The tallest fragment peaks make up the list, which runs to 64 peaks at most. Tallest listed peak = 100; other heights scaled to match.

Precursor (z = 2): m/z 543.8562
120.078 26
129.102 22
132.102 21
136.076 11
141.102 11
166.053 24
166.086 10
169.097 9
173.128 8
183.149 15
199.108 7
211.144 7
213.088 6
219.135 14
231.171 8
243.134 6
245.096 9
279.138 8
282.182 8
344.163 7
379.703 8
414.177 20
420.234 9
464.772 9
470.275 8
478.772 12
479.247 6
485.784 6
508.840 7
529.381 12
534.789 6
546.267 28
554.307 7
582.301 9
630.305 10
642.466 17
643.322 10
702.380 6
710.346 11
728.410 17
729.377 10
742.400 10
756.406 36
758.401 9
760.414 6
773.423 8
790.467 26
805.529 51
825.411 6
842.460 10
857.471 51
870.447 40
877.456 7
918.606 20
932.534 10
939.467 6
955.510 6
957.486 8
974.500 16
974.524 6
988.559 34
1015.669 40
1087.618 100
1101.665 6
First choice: APIYLKRLL (0.99)
Share of listed intensity explained: 20% | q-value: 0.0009 | Protein: E3 ubiquitin-protein ligase HECTD1 (HECTD1, Q9ULT8) | Location: 517-525 | Species: Homo sapiens | Measured neutral mass: 1085.698 Da | Stretches of unproven order: K6-L8
Peak assignments: [(132.102, "y1"), (136.076, "imm. Y"), (141.102, "a2"), (169.097, "b2"), (282.182, "b3"), (529.381, "y4"), (642.466, "y5"), (805.529, "y6"), (918.606, "y7"), (1015.669, "y8")]

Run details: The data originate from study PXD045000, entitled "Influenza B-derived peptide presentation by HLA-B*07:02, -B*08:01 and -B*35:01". Species sampled: Homo sapiens. Sample details: strain: C1R.B*07:02; material: B-lymphoblastoid cells; genotype: transfected with HLA-B*07:02; treatment: uninfected; extract: HLA class I peptides immunopurified with W6/32 antibody; fraction: pool 6. The samples were not digested with a protease. Mass spectrometer used: Q Exactive.